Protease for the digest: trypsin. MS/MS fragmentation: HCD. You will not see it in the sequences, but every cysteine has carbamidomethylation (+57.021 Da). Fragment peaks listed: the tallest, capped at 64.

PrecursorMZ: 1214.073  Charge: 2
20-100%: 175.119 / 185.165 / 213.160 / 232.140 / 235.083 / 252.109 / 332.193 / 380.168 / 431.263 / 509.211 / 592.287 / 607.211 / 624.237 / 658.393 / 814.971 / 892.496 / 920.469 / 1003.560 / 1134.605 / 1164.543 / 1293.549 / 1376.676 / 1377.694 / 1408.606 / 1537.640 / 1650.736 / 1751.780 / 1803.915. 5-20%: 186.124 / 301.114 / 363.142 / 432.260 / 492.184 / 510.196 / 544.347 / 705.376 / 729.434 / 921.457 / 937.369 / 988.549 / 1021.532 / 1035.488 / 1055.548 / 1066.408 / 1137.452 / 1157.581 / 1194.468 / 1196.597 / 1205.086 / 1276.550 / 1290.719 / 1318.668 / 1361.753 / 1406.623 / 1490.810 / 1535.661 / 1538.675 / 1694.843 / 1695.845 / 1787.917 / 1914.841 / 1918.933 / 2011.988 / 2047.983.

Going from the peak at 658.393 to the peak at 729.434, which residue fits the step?
The difference is 71.041, which corresponds to alanine (A), residue mass 71.037.

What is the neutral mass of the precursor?
2426.131 Da [(m/z − 1.00728) × 2].

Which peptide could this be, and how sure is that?
NHQEDPSEEAGVLEYANLVGQK
Probability correct: 99%

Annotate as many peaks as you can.
y3+ 332.19, y4+ 431.26, y5+ 544.35, y6+ 658.39, y7+ 729.43, y8+ 892.50, y9+ 1021.53, y10+ 1134.61, y12+ 1290.72, y13+ 1361.75, y17+ 1803.92, y18+ 1918.93, y19+ 2047.98, b2+ 252.11, b3+ 380.17, b4+ 509.21, b5+ 624.24, b8+ 937.37, b9+ 1066.41, b10+ 1137.45, b11+ 1194.47, b12+ 1293.55, b13+ 1406.62, b14+ 1535.66, b2-NH3+ 235.08, b3-NH3+ 363.14, b4-NH3+ 492.18, b5-NH3+ 607.21, int VL-CO 185.17, int VL 213.16, int HQED 510.20

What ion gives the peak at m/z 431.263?
Assignment for m/z 431.263: y4+, i.e. the last 4 residues (VGQK), charge 1+.

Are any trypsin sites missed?
Missed cleavages: none.